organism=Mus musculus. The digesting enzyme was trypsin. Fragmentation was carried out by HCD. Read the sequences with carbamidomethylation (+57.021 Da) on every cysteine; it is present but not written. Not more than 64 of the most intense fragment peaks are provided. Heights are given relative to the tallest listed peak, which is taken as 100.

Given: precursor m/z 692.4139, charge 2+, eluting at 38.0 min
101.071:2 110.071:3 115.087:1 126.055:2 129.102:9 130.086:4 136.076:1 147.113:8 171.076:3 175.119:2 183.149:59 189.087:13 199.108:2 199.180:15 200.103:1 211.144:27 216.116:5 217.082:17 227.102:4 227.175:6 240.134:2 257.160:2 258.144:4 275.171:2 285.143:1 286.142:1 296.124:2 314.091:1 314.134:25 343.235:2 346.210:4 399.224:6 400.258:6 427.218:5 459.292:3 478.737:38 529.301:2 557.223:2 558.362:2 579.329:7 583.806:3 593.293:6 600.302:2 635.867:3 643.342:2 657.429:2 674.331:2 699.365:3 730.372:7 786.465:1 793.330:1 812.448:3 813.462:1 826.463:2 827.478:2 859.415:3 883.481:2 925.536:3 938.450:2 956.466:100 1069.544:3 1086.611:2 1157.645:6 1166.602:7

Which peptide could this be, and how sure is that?
IIAGDKEVVIAQK (prob. 99%)

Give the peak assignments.
a(2) at 199.180 | y(1)-H2O at 129.102 | y(1) at 147.113 | y(11)++ at 579.329 | b(2) at 227.175 | y(11) at 1157.645 | y(3) at 346.210 | y(2)-NH3 at 258.144 | y(1)-NH3 at 130.086 | y(12)++ at 635.867 | b(9) at 925.536 | y(4) at 459.292 | y(2)-H2O at 257.160 | y(2) at 275.171 | b(8) at 826.463 | y(6) at 657.429 | y(10) at 1086.611 | immonium Q at 101.071 | y(5) at 558.362 | y(7) at 786.465
Further peaks fit a co-eluting peptide: SEPIPESNEGPVK [z=2] - b(2) at 217.082 | b(3) at 314.134 | y(3) at 343.235 | y(4) at 400.258 | b(4) at 427.218 | y(5) at 529.301 | y(6) at 643.342 | y(7) at 730.372 | y(8) at 859.415 | y(9) at 956.466 | y(10) at 1069.544 | y(11) at 1166.602